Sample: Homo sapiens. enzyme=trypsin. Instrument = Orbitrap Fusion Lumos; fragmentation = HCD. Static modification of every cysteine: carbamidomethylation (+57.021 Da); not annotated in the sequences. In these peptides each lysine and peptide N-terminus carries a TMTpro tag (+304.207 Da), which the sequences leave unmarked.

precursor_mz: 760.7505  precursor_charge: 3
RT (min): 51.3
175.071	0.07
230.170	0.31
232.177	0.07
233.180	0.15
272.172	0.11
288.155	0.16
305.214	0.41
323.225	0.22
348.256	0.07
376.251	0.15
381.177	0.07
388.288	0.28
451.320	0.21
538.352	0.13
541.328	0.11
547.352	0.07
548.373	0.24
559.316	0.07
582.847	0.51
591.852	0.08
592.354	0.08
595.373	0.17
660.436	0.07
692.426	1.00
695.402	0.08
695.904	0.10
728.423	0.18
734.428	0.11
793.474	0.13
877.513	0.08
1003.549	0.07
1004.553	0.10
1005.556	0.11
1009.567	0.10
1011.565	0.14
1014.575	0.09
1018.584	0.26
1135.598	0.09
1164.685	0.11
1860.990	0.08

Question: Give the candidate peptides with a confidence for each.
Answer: AKGSET[Phospho]PGATPGSK (high, 98%)

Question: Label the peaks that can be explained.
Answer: 305.214 cleaved tag; 348.256 a1; 376.251 b1; 451.320 y1; 538.352 y2; 541.328 b5^2+; 582.847 b6-H3PO4^2+; 595.373 y3; 692.426 y4; 695.402 b9-H3PO4^2+; 695.904 b9-H3PO4^2+ iso1; 793.474 y5; 1018.584 y8; 1164.685 b6-H3PO4